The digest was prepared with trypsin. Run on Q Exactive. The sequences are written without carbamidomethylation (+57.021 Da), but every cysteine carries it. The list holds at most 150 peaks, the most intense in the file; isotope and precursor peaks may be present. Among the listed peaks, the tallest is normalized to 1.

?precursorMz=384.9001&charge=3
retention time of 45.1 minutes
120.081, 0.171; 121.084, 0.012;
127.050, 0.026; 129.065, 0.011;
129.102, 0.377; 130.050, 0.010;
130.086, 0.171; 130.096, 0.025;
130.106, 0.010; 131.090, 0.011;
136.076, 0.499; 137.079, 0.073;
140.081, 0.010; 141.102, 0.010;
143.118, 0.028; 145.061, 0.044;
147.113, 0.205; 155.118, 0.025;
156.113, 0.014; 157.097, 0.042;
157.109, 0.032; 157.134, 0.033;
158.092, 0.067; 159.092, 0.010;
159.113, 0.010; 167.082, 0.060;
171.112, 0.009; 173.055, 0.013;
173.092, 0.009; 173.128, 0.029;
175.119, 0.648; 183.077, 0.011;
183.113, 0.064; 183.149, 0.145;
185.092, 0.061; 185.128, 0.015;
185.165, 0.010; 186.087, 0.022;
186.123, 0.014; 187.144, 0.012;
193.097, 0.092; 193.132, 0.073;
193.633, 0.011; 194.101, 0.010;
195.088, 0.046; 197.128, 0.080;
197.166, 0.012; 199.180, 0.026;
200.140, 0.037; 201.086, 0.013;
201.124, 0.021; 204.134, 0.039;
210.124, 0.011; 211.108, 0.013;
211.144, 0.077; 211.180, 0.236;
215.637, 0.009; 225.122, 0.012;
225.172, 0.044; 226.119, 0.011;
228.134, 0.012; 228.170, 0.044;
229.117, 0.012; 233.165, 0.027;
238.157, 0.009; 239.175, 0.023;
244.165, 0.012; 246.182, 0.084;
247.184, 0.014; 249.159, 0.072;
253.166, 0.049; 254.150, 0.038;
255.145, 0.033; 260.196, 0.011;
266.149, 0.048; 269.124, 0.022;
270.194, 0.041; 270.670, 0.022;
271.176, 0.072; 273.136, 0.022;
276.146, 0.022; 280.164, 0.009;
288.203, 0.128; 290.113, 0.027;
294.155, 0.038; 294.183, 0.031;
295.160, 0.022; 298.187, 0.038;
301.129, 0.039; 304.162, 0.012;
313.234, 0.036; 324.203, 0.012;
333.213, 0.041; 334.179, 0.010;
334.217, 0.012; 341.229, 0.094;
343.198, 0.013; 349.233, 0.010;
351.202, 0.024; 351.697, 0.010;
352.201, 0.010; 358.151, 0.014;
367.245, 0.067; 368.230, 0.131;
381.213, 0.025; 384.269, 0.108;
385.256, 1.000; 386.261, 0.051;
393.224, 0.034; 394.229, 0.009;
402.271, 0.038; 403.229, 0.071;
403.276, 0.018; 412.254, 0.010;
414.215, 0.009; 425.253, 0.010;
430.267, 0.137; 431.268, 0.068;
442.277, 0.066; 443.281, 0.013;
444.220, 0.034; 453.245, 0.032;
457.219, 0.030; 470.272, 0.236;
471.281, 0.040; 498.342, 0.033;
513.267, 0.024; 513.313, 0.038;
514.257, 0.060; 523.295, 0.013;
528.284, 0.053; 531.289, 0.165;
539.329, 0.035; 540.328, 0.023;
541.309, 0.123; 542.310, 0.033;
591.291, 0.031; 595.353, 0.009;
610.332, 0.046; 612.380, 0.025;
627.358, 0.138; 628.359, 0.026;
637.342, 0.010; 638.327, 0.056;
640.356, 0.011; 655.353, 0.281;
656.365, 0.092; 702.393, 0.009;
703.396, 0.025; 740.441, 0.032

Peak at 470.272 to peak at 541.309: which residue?
For a gap of 71.037, the match is alanine (A), with residue mass 71.037.

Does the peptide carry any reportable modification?
No modifications to list.

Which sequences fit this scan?
1. RLAEANLPIR (near certain, 99%)

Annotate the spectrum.
175.119 [y1] | 288.203 [y2] | 193.132 [y3++] | 498.342 [y4] | 612.380 [y5] | 270.194 [b2] | 341.229 [b3] | 470.272 [b4] | 541.309 [b5] | 655.353 [b6] | 157.109 [y1-H2O] | 158.092 [y1-NH3] | 271.176 [y2-NH3] | 367.245 [y3-H2O] | 368.230 [y3-NH3] | 595.353 [y5-NH3] | 253.166 [b2-NH3] | 324.203 [b3-NH3] | 453.245 [b4-NH3] | 523.295 [b5-H2O] | 637.342 [b6-H2O] | 638.327 [b6-NH3] | 313.234 [a3] | 442.277 [a4] | 513.313 [a5] | 627.358 [a6] | 193.633 [y3++ M+1] | 443.281 [a4 M+1] | 542.310 [b5 M+1] | 628.359 [a6 M+1]

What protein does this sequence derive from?
Alcohol dehydrogenase, iron-containing (TDE_0051, Q73RN4), residues 330 to 339.

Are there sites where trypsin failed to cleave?
Count: 1. Location: after R1.

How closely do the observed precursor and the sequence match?
That is an error of +0.8 ppm, since the calculated m/z is 384.8998.